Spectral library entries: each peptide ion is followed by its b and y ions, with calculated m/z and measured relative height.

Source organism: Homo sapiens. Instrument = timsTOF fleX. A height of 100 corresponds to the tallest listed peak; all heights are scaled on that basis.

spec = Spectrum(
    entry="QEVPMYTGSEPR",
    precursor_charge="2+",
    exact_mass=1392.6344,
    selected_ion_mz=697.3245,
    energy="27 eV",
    mz_array=np.array([258.108,357.177,545.268,646.315,748.333,809.379,940.419,1037.472,1136.541]),
    intensity_array=np.array([41.8,29.6,51.0,100.0,65.3,63.3,89.8,61.2,9.2]),
    ion=["b2","b3","y5","y6","b6","y7","y8","y9","y10"]
)

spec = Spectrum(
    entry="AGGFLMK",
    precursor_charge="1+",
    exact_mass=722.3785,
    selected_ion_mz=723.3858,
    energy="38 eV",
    mz_array=np.array([278.153,333.156,391.237,446.240,538.306,577.280,595.327,652.349]),
    intensity_array=np.array([21.8,100.0,63.7,54.3,17.1,34.2,28.6,36.7]),
    ion=["y2","b4","y3","b5","y4","b6","y5","y6"]
)

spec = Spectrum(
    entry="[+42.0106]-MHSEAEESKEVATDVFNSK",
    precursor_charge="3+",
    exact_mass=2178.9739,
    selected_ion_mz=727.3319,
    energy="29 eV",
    mz_array=np.array([348.188,495.256,527.192,594.325,598.229,600.745,650.280,685.798,709.352,727.272,727.362,736.322,793.836,810.399,827.402,843.370,856.314,881.436,916.904,935.439,943.346,973.925,980.505,1017.441,1071.441,1109.547,1200.484]),
    intensity_array=np.array([64.0,6.5,40.9,18.3,25.3,50.5,66.7,34.4,73.6,33.3,100.0,25.3,28.5,19.4,44.6,46.2,23.1,33.3,36.5,33.3,24.2,83.3,6.5,50.0,9.7,40.3,10.8]),
    ion=["y3","y4","b4","y5","b5","b10 2+","b11 2+","b12 2+","y6","b6","y13 2+","b13 2+","b14 2+","y7","y15 2+","b15 2+","b7","y8","b16 2+","y17 2+","b8","b17 2+","y9","b18 2+","b9","y10","b10"]
)

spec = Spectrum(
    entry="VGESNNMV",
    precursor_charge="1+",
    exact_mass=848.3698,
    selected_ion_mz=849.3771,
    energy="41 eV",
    mz_array=np.array([373.172,477.213,487.215,564.245,601.258,693.287,732.298,750.309]),
    intensity_array=np.array([100.0,84.2,56.6,89.5,90.8,61.9,29.0,64.5]),
    ion=["b4","y4","b5","y5","b6","y6","b7","y7"]
)

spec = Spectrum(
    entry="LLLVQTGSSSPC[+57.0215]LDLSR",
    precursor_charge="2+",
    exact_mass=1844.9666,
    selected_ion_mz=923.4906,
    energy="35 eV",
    mz_array=np.array([227.175,262.151,340.259,375.235,439.328,490.262,567.386,668.434,725.456,763.377,812.488,860.429,899.520,947.461,986.552,1034.494,1121.526,1178.547,1243.635,1279.595,1356.719,1407.653]),
    intensity_array=np.array([62.8,44.6,52.1,27.7,48.0,59.5,100.0,35.8,44.6,10.8,31.1,61.5,35.1,47.3,58.1,30.4,18.2,32.4,29.1,39.9,37.2,35.1]),
    ion=["b2","y2","b3","y3","b4","y4","b5","b6","b7","y6","b8","y7","b9","y8","b10","y9","y10","y11","b12","y12","b13","y13"]
)

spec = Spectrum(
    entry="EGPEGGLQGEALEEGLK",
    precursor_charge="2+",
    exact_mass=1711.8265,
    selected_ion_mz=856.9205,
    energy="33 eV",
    mz_array=np.array([284.124,575.304,1073.547,1138.537,1243.653,1300.674]),
    intensity_array=np.array([58.1,100.0,28.4,51.4,24.3,45.9]),
    ion=["b3","y5","y10","b12","y12","y13"]
)

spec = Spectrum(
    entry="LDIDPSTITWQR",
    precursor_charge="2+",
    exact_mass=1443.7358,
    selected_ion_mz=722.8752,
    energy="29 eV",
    mz_array=np.array([229.118,342.202,457.229,489.257,590.305,641.314,703.389,742.362,855.446,891.468,956.494,988.521,1103.548,1216.632]),
    intensity_array=np.array([53.2,55.0,43.1,100.0,38.5,90.8,30.3,63.3,43.1,80.7,36.7,76.1,22.0,20.2]),
    ion=["b2","b3","b4","y3","y4","b6","y5","b7","b8","y7","b9","y8","y9","y10"]
)

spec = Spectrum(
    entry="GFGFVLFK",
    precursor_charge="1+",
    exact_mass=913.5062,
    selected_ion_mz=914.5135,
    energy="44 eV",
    mz_array=np.array([205.097,407.265,409.187,506.334,508.255,621.340,710.424,768.408]),
    intensity_array=np.array([100.0,52.2,70.5,75.6,57.4,52.2,44.3,38.3]),
    ion=["b2","y3","b4","y4","b5","b6","y6","b7"]
)

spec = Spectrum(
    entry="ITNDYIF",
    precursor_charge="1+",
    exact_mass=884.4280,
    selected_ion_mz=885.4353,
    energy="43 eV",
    mz_array=np.array([329.182,444.209,607.272,671.304,720.356,772.351]),
    intensity_array=np.array([21.1,89.9,100.0,27.6,48.8,37.7]),
    ion=["b3","b4","b5","y5","b6","y6"]
)

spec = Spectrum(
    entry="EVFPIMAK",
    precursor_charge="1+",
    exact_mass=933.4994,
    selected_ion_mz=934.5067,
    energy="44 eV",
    mz_array=np.array([229.118,376.187,473.239,559.327,586.324,706.396,717.364,788.401]),
    intensity_array=np.array([77.8,74.1,48.1,48.1,54.6,94.4,100.0,46.3]),
    ion=["b2","b3","b4","y5","b5","y6","b6","b7"]
)